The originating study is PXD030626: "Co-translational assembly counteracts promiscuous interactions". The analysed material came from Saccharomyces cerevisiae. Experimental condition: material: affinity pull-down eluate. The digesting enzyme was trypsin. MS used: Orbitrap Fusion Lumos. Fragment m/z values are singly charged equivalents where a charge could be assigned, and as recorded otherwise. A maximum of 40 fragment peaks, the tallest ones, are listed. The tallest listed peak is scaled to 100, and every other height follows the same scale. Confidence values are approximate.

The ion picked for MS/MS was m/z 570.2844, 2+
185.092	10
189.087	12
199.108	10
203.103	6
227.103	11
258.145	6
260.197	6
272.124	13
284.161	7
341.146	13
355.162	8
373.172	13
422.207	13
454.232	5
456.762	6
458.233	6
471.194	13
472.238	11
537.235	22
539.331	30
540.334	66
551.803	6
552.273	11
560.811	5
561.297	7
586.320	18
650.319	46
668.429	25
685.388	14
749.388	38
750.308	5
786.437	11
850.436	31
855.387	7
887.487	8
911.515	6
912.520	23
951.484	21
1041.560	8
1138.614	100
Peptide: STTTVLDM(ox)QK
Conf.: 99%
Modifications: oxidation on M8
Mass error: +0.2 ppm
Bond coverage: 6 of 9
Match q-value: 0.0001
Protein match: Intermembrane lipid transfer protein VPS13 (VPS13, Q07878)
Taxon: Saccharomyces cerevisiae
Neutral mass: 1138.554 Da
Order not shown by the fragments: S1-T2, M8-K10
Fragment assignments:
b2 189.09
y2-NH3 258.15
b3-H2O 272.12
b4-H2O 373.17
y3 422.21
b5-H2O 472.24
y4 537.24
y5-CH4SO 586.32
y5 650.32
y6-CH4SO 685.39
y6 749.39
y7-CH4SO 786.44
y7 850.44
y8-CH4SO 887.49
y8 951.48